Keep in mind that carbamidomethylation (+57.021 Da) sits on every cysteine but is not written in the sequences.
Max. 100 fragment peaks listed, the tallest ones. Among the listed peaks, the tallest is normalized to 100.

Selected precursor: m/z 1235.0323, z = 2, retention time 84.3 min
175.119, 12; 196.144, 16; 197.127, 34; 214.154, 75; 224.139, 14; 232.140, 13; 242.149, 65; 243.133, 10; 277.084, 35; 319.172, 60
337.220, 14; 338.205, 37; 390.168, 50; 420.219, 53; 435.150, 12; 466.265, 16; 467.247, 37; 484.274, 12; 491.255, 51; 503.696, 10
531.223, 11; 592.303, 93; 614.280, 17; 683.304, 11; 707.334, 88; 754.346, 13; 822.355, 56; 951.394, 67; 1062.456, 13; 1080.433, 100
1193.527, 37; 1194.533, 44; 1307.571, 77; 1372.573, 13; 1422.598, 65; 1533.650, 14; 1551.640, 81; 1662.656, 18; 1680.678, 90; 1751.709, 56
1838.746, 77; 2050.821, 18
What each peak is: 1080.433 y10, 592.303 y6, 1680.678 y15, 707.334 y7, 1551.640 y14, 1838.746 y17, 1307.571 y12, 214.154 a2, 951.394 y9, 1422.598 y13, 242.149 b2, 319.172 y3, 1751.709 y16, 822.355 y8, 420.219 y4, 491.255 y5, 390.168 LEM(ox) internal, 1194.533 y11 iso1, 467.247 b4-NH3, 1193.527 y11, 338.205 b3-NH3, 277.084 EM(ox) internal, 1662.656 y15-H2O, 2050.821 y19-CH4SO, 614.280 b5-NH3, 466.265 b4-H2O, 224.139 b2-H2O, 337.220 b3-H2O, 1372.573 b12-NH3, 232.140 y2, 175.119 y1, 484.274 b4, 243.133 LE internal
Shortlist:
1) QILEM(ox)SAEEDNLEEDDTATSGR, probability 99%
Mods: oxidation on M5
Chemical formula: C97H157N27O46S
Calculated mass: 2468.0497 Da
Precursor error: +0.2 ppm
Share of listed intensity explained: 92%
Bonds covered: 19 of 21
Observed mass: 2468.050 Da
Order not shown by the fragments: Q1-I2, L3-E4

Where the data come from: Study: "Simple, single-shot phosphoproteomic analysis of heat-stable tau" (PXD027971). Species in the dataset: Macaca mulatta and Rattus norvegicus. Conditions of this sample: material: dorsolateral prefrontal cortex; time: 15.5 years of age; age group: young; extract: heat-stable fraction, total lysate (unenriched). Proteolysis was carried out with trypsin. Measured on Q Exactive.